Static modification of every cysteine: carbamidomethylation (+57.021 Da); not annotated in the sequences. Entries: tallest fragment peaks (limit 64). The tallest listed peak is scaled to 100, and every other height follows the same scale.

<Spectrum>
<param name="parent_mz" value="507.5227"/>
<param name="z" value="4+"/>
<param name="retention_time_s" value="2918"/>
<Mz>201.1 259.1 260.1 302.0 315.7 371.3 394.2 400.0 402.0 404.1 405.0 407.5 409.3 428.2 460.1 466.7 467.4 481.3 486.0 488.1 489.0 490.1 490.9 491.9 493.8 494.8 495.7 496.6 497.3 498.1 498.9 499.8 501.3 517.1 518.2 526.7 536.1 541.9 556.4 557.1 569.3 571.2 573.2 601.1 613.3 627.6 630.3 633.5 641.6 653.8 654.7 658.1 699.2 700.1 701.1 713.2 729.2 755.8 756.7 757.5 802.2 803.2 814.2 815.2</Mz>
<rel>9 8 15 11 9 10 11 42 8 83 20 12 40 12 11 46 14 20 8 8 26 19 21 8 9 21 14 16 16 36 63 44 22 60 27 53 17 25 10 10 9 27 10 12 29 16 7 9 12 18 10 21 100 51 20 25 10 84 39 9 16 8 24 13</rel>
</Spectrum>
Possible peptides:
- KPWAHEHEPIGDLLSAVK 0.70
- KPWAHEHEPLGDLLSAVK 0.30
I/L variants: identical fragment masses.
Precursor neutral mass: 2026.062 Da
Peak identities (first sequence): 394.2: b3-H2O | 402.0: y8++ | 404.1: y4 | 405.0: y4 M+1 | 409.3: b10+++ | 466.7: b12+++ | 517.1: y5 | 518.2: y5 M+1 | 630.3: y6 | 699.2: b12++ | 755.8: b13++

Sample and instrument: The peptides come from proteins digested with trypsin. The data were collected using CID fragmentation. MS2 resolution: low (0.5 m/z tolerance).